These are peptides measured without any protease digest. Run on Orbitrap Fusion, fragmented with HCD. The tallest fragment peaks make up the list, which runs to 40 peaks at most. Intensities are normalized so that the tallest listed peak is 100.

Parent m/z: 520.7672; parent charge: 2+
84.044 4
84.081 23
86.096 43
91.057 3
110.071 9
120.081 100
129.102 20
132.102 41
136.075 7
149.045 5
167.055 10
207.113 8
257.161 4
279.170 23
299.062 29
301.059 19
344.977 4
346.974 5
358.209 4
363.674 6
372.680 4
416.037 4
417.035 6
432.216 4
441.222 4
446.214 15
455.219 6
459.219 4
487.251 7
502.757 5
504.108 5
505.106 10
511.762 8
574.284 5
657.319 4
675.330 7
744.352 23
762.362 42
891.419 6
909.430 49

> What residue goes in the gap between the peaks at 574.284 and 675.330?
gap=101.046; residue=threonine (T); residue mass=101.048

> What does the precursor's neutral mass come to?
A neutral mass of 1039.520 Da follows from (m/z − 1.00728) × 2.

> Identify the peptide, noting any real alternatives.
KQTESTSFL
Posterior probability: 0.99

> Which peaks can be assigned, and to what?
E-18 immonium 84.04, K-17 immonium 84.08, L/I immonium 86.10, F immonium 120.08, y1 132.10, b2 257.16, y2 279.17, b3 358.21, b7-18^2+ 372.68, b8-18^2+ 446.21, b8^2+ 455.22, b4 487.25, parent-18^2+ 511.76, b5 574.28, b6-18 657.32, b6 675.33, b7-18 744.35, b7 762.36, b8-18 891.42, b8 909.43